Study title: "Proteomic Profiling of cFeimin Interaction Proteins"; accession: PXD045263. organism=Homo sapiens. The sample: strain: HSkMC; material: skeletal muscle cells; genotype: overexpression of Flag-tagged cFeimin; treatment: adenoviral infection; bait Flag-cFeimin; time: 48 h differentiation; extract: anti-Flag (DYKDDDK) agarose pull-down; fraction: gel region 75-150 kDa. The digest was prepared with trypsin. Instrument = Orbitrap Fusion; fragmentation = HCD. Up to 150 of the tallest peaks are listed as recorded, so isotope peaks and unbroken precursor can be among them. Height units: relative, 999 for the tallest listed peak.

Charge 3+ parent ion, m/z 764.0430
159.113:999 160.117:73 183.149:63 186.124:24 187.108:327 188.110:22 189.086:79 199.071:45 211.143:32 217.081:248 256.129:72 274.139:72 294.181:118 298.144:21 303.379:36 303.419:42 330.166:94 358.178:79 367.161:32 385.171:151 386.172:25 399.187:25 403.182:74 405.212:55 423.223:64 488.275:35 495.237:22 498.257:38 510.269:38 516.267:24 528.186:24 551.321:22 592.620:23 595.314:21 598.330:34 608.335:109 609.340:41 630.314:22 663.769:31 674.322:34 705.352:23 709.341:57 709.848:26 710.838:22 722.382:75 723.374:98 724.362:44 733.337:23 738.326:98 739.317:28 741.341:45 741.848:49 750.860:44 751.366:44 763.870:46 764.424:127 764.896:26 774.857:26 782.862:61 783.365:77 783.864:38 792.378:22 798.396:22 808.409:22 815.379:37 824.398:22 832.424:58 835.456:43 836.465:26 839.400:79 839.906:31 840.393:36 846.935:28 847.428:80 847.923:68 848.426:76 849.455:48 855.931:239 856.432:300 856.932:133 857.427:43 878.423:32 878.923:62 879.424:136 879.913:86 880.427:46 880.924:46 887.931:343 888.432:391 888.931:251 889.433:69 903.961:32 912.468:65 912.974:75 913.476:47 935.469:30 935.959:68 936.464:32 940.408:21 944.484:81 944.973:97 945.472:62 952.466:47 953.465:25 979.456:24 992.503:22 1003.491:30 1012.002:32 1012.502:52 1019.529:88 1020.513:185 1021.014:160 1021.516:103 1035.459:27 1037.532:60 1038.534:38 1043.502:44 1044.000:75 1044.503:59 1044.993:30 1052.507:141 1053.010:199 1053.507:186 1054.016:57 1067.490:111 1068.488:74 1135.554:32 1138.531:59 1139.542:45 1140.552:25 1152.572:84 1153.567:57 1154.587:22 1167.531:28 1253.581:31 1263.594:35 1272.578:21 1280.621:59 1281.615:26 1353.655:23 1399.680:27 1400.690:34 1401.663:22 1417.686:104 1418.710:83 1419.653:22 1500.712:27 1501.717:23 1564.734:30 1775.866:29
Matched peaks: 159.113 a2; 160.117 a2 isotope; 183.149 internal-LP-CO; 186.124 internal-GK; 187.108 b2; 188.110 b2 isotope; 189.086 internal-SE-CO; 199.071 internal-SE-H2O; 211.143 internal-LP; 217.081 internal-SE; 256.129 b3-H2O; 274.139 b3; 294.181 y2; 330.166 internal-SEL; 358.178 internal-PIM[Oxidation]; 385.171 b4-H2O; 386.172 b4-H2O isotope; 403.182 b4; 405.212 y3-H2O; 423.223 y3; 495.237 internal-PIM[Oxidation]H; 498.257 b5-H2O; 510.269 y8-H2O 2+; 516.267 b5; 528.186 internal-M[Oxidation]HQD; 551.321 y4; 595.314 b6-H2O; 608.335 y5; 609.340 y5 isotope; 705.352 y6-NH3; 709.341 y11 2+; 709.848 y11 2+ isotope; 722.382 y6; 738.326 internal-PIM[Oxidation]HQD; 750.860 y12-CH4SO 2+; 751.366 y12-CH4SO 2+ isotope; 782.862 y12 2+; 783.365 y12 2+ isotope; 783.864 y12 2+ 2nd isotope; 835.456 y7; 836.465 y7 isotope; 839.400 y13 2+; 839.906 y13 2+ isotope; 855.931 y14-CH4SO 2+; 856.432 y14-CH4SO 2+ isotope; 856.932 y14-CH4SO 2+ 2nd isotope; 857.427 y14-CH4SO 2+ 3rd isotope; 878.923 y14-H2O 2+; 879.424 y14-NH3 2+; 887.931 y14 2+; 888.432 y14 2+ isotope; 888.931 y14 2+ 2nd isotope; 889.433 y14 2+ 3rd isotope; 912.468 y15-CH4SO 2+; 912.974 y15-CH4SO 2+ isotope; 913.476 y15-CH4SO 2+ 2nd isotope; 935.469 y15-H2O 2+; 935.959 y15-NH3 2+; 936.464 y15-NH3 2+ isotope; 944.484 y15 2+; 1019.529 y8-H2O; 1020.513 y8-NH3; 1021.516 y8-NH3 isotope; 1037.532 y8; 1038.534 y8 isotope; 1043.502 y17-H2O 2+; 1044.000 y17-NH3 2+; 1044.503 y17-NH3 2+ isotope; 1052.507 y17 2+; 1053.010 y17 2+ isotope; 1053.507 y17 2+ 2nd isotope; 1054.016 y17 2+ 3rd isotope; 1135.554 y9-NH3; 1152.572 y9; 1153.567 y9 isotope; 1253.581 b11; 1263.594 y10-NH3; 1280.621 y10; 1281.615 y10 isotope; 1399.680 y11-H2O; 1400.690 y11-H2O isotope; 1417.686 y11; 1500.712 y12-CH4SO; 1501.717 y12-CH4SO isotope; 1564.734 y12
ID: SVSELPIM[Oxidation]HQDW[Oxidation]LNGKEFK (90%)
Formula: C102H156N26O32S
Calculated monoisotopic mass: 2289.1100 Da
Error: -1.2 ppm
Backbone bonds with an ion: 16 of 18
Order not shown by the fragments: S1-V2, F18-K19